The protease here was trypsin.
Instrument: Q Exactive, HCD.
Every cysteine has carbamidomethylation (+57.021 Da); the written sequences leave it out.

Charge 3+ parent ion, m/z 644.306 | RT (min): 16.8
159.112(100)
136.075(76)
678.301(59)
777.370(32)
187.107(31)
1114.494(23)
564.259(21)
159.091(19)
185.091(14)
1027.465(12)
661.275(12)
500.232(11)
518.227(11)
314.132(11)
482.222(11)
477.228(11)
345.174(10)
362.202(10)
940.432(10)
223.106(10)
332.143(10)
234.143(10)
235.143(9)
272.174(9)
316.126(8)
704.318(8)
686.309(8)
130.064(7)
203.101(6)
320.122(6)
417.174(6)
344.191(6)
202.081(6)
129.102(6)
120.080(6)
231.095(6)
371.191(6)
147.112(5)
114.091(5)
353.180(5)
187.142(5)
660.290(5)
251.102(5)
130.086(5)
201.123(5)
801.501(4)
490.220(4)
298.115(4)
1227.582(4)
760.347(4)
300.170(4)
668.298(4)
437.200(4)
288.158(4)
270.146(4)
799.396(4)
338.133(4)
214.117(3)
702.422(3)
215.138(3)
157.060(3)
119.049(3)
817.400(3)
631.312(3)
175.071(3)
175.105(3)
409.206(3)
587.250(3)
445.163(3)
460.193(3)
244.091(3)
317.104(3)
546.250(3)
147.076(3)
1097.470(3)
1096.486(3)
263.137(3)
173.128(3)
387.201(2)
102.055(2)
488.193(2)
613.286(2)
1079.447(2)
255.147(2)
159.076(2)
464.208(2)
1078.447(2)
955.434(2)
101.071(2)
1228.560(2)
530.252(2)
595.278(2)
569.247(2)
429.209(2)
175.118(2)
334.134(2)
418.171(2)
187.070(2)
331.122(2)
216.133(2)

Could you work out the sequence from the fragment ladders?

The 3+ precursor at m/z 644.306 corresponds to a neutral mass of 1929.896 Da.

With water plus a proton (19.018) as the starting point, the y ladder from the C-terminus reads:
y1 147.112: +128.094 = K
y2 234.143: +87.031 = S
y3 362.202: +128.059 = Q
y4 477.228: +115.026 = D
y5 564.259: +87.031 = S
y6 678.301: +114.042 = N
y7 777.370: +99.069 = V
y8 940.432: +163.062 = Y
y9 1027.465: +87.033 = S
y10 1114.494: +87.029 = S
y11 1227.582: +113.088 = L/I
Going from the last y ion to the whole peptide (MH+): 703.32 = a gap, not read here

The b series is read from the N-terminus and starts from a proton (1.007):
b2 187.107: +186.100 = a gap that could be S + V
b? 704.318: +517.211 = a gap, not read here
b? 817.400: +113.082 = L/I

Together the steps give <186.100><517.211>LSSYVNSDQSK, with each open stretch written as its mass. L stands for leucine or isoleucine, which have the same mass.

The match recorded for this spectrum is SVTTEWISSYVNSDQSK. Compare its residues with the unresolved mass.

The gap of 186.100 is SV, calculated 186.100.
The gap of 517.211 is TTEW, calculated 517.217.
The whole peptide comes to 1929.896 Da, against 1929.896 measured.

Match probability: 0.99
Explained peaks: y1 +K = 147.112, y2 +S = 234.143, y3 +Q = 362.202, y4 +D = 477.228, y5 +S = 564.259, y6 +N = 678.301, y7 +V = 777.370, y8 +Y = 940.432, y9 +S = 1027.465, y10 +S = 1114.494, y11 +I = 1227.582, b2 +SV = 187.107, b6 = 704.318, b7 +I = 817.400, y1-H2O = 129.102, y1-NH3 = 130.086, y2-H2O = 216.133, y3-H2O = 344.191, y3-NH3 = 345.174, y5-H2O = 546.250, y6-H2O = 660.290, y6-NH3 = 661.275, y7-NH3 = 760.347, y10-H2O = 1096.486, y10-NH3 = 1097.470, b3-H2O = 270.146, b4-H2O = 371.191, b5-H2O = 500.232, b6-H2O = 686.309, b7-H2O = 799.396, a2 = 159.112, int SS-CO = 147.076, int SS-H2O = 157.060, int VT-CO = 173.128, int SS = 175.071, int TT-CO = 175.105, int TT-H2O = 185.091, int VT = 201.123, int NS = 202.081, int TT = 203.101, int VN = 214.117, int SY-CO = 223.106, int TE = 231.095, int YV-CO = 235.143, int DQ = 244.091, int SY = 251.102, int YV = 263.137, int WI-CO = 272.174, int EW-H2O = 298.115, int WI = 300.170, int TTE-H2O = 314.132, int EW = 316.126, int SSY-H2O = 320.122, int SDQ = 331.122, int TTE = 332.143, int SSY = 338.133, int WIS = 387.201, int TEW = 417.174, int EWI = 429.209, int SSYV = 437.200, int NSDQ = 445.163, int SYVN = 464.208, imm. Q = 101.071, imm. E = 102.055, imm. Y = 136.075, imm. W = 159.091